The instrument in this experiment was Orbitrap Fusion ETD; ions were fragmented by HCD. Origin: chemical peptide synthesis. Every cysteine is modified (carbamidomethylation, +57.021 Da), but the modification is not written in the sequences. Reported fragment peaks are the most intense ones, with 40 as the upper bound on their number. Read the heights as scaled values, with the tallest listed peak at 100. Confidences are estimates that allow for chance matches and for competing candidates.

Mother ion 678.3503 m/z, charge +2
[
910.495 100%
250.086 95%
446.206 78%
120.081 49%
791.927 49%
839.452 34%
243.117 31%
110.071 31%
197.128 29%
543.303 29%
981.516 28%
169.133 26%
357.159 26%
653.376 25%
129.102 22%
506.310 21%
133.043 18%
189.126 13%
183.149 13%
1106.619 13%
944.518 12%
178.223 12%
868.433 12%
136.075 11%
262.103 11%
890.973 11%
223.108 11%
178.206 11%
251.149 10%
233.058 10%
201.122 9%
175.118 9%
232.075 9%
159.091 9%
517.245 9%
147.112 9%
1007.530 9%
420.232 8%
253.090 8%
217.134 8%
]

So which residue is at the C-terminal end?
A, alanine.

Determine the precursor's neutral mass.
Neutral mass: 1354.686 Da; formula: (m/z − 1.00728) × 2.

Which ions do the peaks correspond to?
910.495: b8
250.086: y2
446.206: y4
120.081: imm(F)
839.452: b7
110.071: imm(H)
197.128: PV internal
169.133: PV-28 internal
357.159: PVC internal
653.376: b6
506.310: b5
133.043: imm(C(cam))
1106.619: b10
251.149: b2
232.075: y2-18
159.091: imm(W)
517.245: y5
420.232: b7(2+)

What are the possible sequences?
HLIAAFWAPVCA
Assignment confidence: 99%

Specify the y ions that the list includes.
y2, y4 and y5.